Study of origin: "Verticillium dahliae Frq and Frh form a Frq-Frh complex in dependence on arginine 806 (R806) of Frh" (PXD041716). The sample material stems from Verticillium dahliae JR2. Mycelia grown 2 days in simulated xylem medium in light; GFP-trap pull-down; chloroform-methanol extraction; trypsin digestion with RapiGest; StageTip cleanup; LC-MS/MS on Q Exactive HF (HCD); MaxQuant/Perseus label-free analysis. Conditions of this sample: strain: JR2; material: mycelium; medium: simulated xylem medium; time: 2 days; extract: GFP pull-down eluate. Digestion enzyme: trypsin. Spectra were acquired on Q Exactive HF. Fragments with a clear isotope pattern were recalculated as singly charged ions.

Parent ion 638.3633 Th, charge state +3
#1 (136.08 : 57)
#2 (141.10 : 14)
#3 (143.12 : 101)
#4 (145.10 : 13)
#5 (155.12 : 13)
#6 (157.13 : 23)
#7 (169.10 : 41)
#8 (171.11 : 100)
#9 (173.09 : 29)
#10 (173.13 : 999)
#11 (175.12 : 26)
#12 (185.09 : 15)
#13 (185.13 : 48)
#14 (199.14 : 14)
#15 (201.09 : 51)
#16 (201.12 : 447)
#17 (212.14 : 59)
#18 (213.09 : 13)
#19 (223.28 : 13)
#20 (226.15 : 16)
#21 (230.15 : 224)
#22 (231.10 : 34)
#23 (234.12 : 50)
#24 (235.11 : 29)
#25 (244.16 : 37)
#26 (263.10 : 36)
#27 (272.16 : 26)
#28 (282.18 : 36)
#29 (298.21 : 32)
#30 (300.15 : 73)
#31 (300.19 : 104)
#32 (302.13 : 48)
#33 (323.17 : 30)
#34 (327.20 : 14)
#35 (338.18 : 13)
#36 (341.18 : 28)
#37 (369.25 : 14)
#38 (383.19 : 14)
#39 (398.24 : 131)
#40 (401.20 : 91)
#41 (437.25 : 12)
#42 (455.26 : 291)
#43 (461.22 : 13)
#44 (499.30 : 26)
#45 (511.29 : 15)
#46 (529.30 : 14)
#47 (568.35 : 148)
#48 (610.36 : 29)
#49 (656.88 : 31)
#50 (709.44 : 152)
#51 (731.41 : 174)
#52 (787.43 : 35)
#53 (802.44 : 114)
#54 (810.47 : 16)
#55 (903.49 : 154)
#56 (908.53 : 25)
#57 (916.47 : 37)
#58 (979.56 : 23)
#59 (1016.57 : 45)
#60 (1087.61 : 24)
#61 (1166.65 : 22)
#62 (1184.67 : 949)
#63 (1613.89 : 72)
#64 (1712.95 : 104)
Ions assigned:
- 244.16: y2 +PK
- 398.24: y4 +PG
- 455.26: y5 +G
- 568.35: y6 +L
- 731.41: y7 +Y
- 802.44: y8 +A
- 903.49: y9 +T
- 1016.57: y10 +L
- 1087.61: y11 +A
- 1184.67: y12 +P
- 656.88: y13 2+ +K
- 1613.89: y16 +AET
- 1712.95: y17 +V
- 201.12: b2 +TV
- 300.19: b3 +V
- 226.15: y2-H2O
- 1166.65: y12-H2O
- 282.18: b3-H2O
- 173.13: a2
- 141.10: PA-CO internal
- 143.12: VA-CO internal
- 145.10: TA-CO internal
- 157.13: AL-CO internal
- 169.10: PA internal
- 171.11: VA internal
- 173.09: TA internal
- 185.13: AL internal
- 199.14: VV internal
- 212.14: TK-H2O internal
- 213.09: ET-H2O internal
- 230.15: TK internal
- 231.10: ET internal
- 235.11: AY internal
- 300.15: VAE internal
- 302.13: AET internal
- 327.20: TKP internal
- 401.20: VAET internal
- 136.08: Imm-Y
What it could be:
* TVVAETKPALTAYLGPGPK, 99%
Modifications: none
Elemental formula: C88H145N21O26
Calculated monoisotopic mass: 1912.0670 Da
Matched intensity: 87%
Bonds covered: 13 of 18
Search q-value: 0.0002
Organism: Verticillium dahliae
Observed mass: 1912.068 Da